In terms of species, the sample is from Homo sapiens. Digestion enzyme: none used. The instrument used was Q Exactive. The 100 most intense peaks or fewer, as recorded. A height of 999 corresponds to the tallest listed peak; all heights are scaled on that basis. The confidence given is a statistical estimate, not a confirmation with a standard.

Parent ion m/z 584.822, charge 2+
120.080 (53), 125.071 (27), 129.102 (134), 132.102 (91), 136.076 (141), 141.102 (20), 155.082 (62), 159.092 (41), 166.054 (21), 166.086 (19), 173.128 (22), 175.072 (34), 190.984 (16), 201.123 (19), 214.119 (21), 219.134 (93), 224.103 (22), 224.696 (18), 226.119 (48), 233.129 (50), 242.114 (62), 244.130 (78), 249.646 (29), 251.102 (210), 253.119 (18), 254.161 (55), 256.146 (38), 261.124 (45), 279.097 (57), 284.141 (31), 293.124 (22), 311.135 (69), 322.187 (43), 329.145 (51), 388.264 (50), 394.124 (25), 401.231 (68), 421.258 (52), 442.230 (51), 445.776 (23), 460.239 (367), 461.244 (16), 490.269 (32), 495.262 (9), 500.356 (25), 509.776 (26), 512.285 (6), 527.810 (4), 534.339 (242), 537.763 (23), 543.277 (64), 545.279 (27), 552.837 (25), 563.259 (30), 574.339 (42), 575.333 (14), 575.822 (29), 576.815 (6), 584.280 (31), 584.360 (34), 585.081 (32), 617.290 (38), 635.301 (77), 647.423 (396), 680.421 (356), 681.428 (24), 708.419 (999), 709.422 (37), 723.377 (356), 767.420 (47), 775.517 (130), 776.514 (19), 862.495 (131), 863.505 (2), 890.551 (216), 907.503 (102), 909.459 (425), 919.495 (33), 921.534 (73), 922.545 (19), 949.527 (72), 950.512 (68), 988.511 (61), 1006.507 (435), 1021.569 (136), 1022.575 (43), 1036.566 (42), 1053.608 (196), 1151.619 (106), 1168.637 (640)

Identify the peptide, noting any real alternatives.
DYDKLIVRF
Probability correct: 99%

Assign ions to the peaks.
166.086 (y1) | 322.187 (y2) | 421.258 (y3) | 534.339 (y4) | 647.423 (y5) | 775.517 (y6) | 388.264 (y6^2+) | 890.551 (y7) | 445.776 (y7^2+) | 1053.608 (y8) | 279.097 (b2) | 394.124 (b3) | 635.301 (b5) | 617.290 (b5-H2O) | 251.102 (a2) | 1168.637 (precursor) | 120.080 (F immonium) | 136.076 (Y immonium) | 776.514 (y6 isotope)